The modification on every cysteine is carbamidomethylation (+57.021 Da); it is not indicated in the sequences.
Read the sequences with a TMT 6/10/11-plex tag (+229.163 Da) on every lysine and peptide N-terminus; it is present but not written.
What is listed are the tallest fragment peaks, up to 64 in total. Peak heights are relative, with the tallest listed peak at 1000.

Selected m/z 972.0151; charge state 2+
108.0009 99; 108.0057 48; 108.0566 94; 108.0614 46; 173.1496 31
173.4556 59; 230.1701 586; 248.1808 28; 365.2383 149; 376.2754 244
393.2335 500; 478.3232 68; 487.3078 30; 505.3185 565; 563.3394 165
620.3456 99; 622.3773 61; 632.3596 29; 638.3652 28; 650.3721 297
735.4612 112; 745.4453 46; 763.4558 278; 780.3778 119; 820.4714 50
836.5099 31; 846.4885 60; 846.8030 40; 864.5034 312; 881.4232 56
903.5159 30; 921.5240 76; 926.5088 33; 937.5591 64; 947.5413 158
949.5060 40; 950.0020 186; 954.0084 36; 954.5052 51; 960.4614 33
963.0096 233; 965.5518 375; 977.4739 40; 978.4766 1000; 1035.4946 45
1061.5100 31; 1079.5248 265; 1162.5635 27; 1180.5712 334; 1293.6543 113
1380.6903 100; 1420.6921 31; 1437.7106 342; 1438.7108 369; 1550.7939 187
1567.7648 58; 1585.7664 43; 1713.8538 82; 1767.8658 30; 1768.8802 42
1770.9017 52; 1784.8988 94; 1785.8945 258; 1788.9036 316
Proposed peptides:
1. YLGSLTTPTCDEK | firm, 99%
Formula: C79[13C]8H141N17[15N]2O28S
Mass error: +1.7 ppm
Intensity explained: 79%
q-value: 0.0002
Protein: Carbonic anhydrase 4 (CA4, P22748)
Taxon: Homo sapiens
Fragment ions: y1 at 376.28, y2 at 505.32, y3 at 620.35, y4 at 780.38, y5 at 881.42, y6 at 978.48, y7 at 1079.52, y8 at 1180.57, y9 at 1293.65, y10 at 1380.69, y11 at 1437.71, y12 at 1550.79, b1 at 393.23, b3 at 563.34, b4 at 650.37, b5 at 763.46, b6 at 864.50, b7 at 965.55, b11 at 1438.71, b12 at 1567.76, y2-H2O at 487.31, y6-H2O at 960.46, y7-H2O at 1061.51, y8-H2O at 1162.56, b4-H2O at 632.36, b5-H2O at 745.45, b6-H2O at 846.49, b7-H2O at 947.54, b11-H2O at 1420.69, a1 at 365.24, a2 at 478.32, a4 at 622.38, a5 at 735.46, a6 at 836.51, a7 at 937.56, prec-H2O^2 at 963.01, whole tag at 230.17

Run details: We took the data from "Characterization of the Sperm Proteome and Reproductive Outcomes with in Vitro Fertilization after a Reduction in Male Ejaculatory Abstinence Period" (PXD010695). The specimen is from Homo sapiens. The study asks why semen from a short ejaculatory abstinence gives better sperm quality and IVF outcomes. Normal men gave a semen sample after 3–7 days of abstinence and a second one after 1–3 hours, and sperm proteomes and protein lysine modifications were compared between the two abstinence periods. Experimental condition: material: sperm from semen; clinical group: normal. Proteins were cut into peptides with trypsin. Instrument: Orbitrap Fusion; fragmentation: HCD.